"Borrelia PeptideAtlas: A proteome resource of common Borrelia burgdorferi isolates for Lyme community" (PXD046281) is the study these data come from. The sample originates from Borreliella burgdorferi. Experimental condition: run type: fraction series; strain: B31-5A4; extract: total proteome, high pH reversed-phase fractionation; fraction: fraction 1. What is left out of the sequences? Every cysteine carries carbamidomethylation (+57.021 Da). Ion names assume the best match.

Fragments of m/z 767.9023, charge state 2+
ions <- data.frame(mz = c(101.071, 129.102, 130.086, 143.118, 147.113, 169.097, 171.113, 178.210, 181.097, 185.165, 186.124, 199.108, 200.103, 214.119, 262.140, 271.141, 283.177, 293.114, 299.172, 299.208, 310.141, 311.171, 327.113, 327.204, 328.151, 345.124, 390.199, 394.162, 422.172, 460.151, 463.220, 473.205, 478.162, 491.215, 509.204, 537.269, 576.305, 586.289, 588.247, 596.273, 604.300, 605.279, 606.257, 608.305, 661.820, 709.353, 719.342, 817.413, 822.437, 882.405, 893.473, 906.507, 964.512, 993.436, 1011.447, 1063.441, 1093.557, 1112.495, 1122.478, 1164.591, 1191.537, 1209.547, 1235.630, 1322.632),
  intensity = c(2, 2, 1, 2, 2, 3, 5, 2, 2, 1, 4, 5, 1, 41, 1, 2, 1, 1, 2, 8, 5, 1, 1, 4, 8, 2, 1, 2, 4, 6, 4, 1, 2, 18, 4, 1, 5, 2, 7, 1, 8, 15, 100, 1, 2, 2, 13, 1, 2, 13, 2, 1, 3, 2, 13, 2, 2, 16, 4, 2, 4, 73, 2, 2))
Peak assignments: no ion series assigned
Best match: no reliable match
Observed mass: 1533.790 Da